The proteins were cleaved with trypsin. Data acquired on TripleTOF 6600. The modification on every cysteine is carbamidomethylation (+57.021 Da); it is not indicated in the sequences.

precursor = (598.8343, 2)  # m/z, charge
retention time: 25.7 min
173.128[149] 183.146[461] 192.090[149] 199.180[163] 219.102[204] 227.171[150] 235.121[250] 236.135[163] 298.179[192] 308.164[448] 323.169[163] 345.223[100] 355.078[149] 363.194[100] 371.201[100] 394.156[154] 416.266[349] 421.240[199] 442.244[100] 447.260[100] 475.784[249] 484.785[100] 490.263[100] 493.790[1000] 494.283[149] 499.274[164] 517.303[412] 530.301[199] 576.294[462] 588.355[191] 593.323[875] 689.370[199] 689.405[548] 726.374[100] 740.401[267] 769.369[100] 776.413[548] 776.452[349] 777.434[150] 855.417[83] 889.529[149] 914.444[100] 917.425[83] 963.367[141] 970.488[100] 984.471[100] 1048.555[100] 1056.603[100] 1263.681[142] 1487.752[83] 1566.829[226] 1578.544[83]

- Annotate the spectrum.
    493.790 y10(2+)
  689.405 y7
  776.413 y8
  308.164 b3
  517.303 y5
  416.266 y4
  421.240 b4
  298.179 PLS internal
  588.355 y6
  494.283 y10(2+) 13C
  889.529 y9
  490.263 b5-18
  345.223 y3
  484.785 y10-18(2+)

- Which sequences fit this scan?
  (pyro)-QVPLSTATAVAR (confident)